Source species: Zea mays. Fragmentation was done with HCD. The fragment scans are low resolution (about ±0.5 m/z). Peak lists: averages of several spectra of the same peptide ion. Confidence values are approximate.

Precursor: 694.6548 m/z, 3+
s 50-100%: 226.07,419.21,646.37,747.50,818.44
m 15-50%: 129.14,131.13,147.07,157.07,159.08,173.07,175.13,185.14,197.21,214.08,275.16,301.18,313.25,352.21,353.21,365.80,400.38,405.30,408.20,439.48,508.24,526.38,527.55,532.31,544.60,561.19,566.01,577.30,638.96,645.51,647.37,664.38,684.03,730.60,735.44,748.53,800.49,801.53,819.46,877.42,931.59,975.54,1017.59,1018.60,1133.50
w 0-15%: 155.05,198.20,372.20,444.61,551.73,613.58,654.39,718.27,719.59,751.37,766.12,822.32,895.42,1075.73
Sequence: SAPQGS[+79.9663]PGASSGSLATNIGSGAK
Est. probability: 0.70
Other candidates: S[+79.9663]APQGSPGASSGSLATNIGSGAK (0.15); SAPQGSPGAS[+79.9663]SGSLATNIGSGAK (0.05); SAPQGSPGASS[+79.9663]GSLATNIGSGAK (0.05)
The site of the modification is ambiguous.
Fragment assignments under the best match: y(1) +K = 147.07 | y(3) +GA = 275.16 | y(5) +GS = 419.21 | y(6) +I = 532.31 | y(7) +N = 646.37 | y(8) +T = 747.50 | y(9) +A = 818.44 | y(10) +L = 931.59 | b(2) +SA = 159.08 | y(1)-H2O = 129.14 | b(8)-H3PO4 = 664.38 | b(9)-H3PO4 = 735.44 | b(10)-H3PO4 = 822.32 | b(20)-H2O^2 = 895.42 | a(2) = 131.13 | y(7) 13C = 647.37 | y(8) 13C = 748.53 | y(9) 13C = 819.46